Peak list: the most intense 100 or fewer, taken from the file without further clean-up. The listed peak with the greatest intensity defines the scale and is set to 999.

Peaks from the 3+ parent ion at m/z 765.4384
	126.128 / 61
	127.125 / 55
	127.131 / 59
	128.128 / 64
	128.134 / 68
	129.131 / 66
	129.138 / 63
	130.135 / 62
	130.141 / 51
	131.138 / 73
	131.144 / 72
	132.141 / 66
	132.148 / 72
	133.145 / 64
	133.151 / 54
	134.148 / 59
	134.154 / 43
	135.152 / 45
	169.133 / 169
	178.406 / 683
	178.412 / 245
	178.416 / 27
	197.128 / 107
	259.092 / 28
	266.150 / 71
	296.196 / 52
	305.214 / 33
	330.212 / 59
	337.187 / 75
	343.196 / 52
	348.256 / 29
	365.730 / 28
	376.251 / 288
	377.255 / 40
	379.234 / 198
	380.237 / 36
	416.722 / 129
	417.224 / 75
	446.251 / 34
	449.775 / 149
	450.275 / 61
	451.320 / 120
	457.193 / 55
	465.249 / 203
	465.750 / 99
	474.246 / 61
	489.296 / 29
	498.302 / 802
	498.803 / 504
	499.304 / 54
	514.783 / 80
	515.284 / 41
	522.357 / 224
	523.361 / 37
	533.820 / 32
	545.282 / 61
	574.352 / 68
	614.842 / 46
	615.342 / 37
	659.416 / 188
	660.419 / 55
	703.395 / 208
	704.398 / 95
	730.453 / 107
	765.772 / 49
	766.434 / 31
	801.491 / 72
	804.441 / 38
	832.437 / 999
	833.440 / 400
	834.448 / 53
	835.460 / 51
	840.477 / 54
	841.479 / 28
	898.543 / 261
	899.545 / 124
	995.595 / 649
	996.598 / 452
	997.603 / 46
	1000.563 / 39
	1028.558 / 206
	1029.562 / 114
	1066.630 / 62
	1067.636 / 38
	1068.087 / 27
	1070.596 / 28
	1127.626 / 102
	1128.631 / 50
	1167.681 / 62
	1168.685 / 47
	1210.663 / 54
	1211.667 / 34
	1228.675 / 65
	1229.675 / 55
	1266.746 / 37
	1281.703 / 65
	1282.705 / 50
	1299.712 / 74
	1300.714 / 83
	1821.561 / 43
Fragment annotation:
126.128 → reporter ion
127.125 → reporter ion
127.131 → reporter ion
128.128 → reporter ion
128.134 → reporter ion
129.131 → reporter ion
129.138 → reporter ion
130.135 → reporter ion
130.141 → reporter ion
131.138 → reporter ion
131.144 → reporter ion
132.141 → reporter ion
132.148 → reporter ion
133.145 → reporter ion
133.151 → reporter ion
134.148 → reporter ion
134.154 → reporter ion
135.152 → reporter ion
169.133 → internal PV-CO
197.128 → internal PV
259.092 → internal EE
266.150 → internal APP
296.196 → internal PVV
305.214 → tag ion
330.212 → y3++
337.187 → internal APPA
348.256 → a1
365.730 → y4++
376.251 → b1
377.255 → b1 isotope
449.775 → y6++
450.275 → y6++ isotope
451.320 → y1
457.193 → internal PTEE
474.246 → internal PPAAH
498.302 → y7++
498.803 → y7++ isotope
499.304 → y7++ 2nd isotope
522.357 → y2
523.361 → y2 isotope
533.820 → y8++
545.282 → internal PPAAHA
574.352 → b3
659.416 → y3
660.419 → y3 isotope
703.395 → b4
704.398 → b4 isotope
730.453 → y4
801.491 → y5
804.441 → a5
832.437 → b5
833.440 → b5 isotope
834.448 → b5 2nd isotope
898.543 → y6
899.545 → y6 isotope
995.595 → y7
996.598 → y7 isotope
997.603 → y7 2nd isotope
1000.563 → a7
1028.558 → b7
1029.562 → b7 isotope
1066.630 → y8
1067.636 → y8 isotope
1127.626 → b8
1128.631 → b8 isotope
1167.681 → y9
1168.685 → y9 isotope
1210.663 → b9-H2O
1211.667 → b9-H2O isotope
1228.675 → b9
1229.675 → b9 isotope
1266.746 → y10
1281.703 → b10-H2O
1282.705 → b10-H2O isotope
1299.712 → b10
1300.714 → b10 isotope
Putative IDs:
- (tmtpro)-APTEEPVVTAPPAAHAK(tmtpro)	99%
Modified residues: a TMTpro tag on the N-terminus and a TMTpro tag on K17
Monoisotopic mass: 2293.2927 Da
Intensity explained: 80%
Bond coverage: 14 of 16
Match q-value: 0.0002
Protein match: Angiomotin-like protein 2 (AMOTL2, Q9Y2J4)
Position in protein: 704-720
Organism: Homo sapiens
Precursor neutral mass: 2293.293 Da

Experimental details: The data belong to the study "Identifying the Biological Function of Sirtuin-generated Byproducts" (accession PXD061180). Sample source (organism): Homo sapiens. Experimental condition: strain: HCT116; material: cell lysate; extract: soluble fraction after 48-58 °C heat gradient; multiplexed treatments: water control, O-acetyl-ADP-ribose, ADP-ribose, nicotinamide, NAD, AMP (1 mM each). Enzyme: trypsin. Instrument: Orbitrap Fusion Lumos, HCD.